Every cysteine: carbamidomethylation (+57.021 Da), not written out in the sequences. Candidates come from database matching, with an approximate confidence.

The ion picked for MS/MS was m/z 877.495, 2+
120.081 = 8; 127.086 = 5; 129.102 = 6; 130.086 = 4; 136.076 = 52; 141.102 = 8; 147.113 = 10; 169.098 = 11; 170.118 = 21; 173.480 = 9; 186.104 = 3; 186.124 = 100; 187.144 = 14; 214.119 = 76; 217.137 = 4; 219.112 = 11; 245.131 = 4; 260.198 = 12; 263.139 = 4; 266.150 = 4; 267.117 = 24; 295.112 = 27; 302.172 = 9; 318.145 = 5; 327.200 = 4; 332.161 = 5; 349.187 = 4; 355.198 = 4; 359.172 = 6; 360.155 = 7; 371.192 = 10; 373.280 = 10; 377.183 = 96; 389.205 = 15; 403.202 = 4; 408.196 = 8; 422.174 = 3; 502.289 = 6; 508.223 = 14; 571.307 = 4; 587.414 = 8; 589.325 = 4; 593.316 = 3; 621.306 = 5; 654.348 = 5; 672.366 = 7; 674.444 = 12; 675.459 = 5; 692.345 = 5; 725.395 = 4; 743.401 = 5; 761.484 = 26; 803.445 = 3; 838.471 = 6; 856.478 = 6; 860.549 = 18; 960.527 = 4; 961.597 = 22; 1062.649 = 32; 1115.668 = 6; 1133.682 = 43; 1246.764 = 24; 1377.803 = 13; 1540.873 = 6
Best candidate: NVYMLATTVSSK(hib)ILK, 90%
Mods: hydroxyisobutyrylation on K12 | Chemical formula: C79H136N18O24S | Calculated mass: 1752.9696 Da | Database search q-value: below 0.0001 | Protein match: Glucose 1,6-bisphosphate synthase (Pgm2l1, Q8CAA7) | Neutral mass: 1752.975 Da | Residues whose order the peaks leave open: N1-V2
Marked peaks:
- a2, 186.124
- b3, 377.183
- b2, 214.119
- imm(Y), 136.076
- y10, 1133.682
- y9, 1062.649
- YM internal, 295.112
- y6, 761.484
- YM-CO internal, 267.117
- y11, 1246.764
- y8, 961.597
- y7, 860.549
- SSK(hib) internal, 389.205
- b4, 508.223
- y12, 1377.803
- y5, 674.444
- y2, 260.198
- SSK(hib)-H2O internal, 371.192
- y3, 373.280
- y1, 147.113
- SK(hib) internal, 302.172
- YML internal, 408.196
- y4, 587.414
- b3-NH3, 360.155
- b3-H2O, 359.172
- SSK(hib)I internal, 502.289
- y13, 1540.873
- y1-H2O, 129.102
- y10-H2O, 1115.668
- b5, 621.306
- b6, 692.345
- y1-NH3, 130.086
- VY internal, 263.139
- ML-CO internal, 217.137
- ML internal, 245.131
- a3, 349.187
- a5, 593.316

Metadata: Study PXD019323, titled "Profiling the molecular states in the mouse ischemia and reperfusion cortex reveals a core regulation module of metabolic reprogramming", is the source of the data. Species of origin: Mus musculus. For digestion, trypsin was used. Acquisition: HCD on Q Exactive Plus.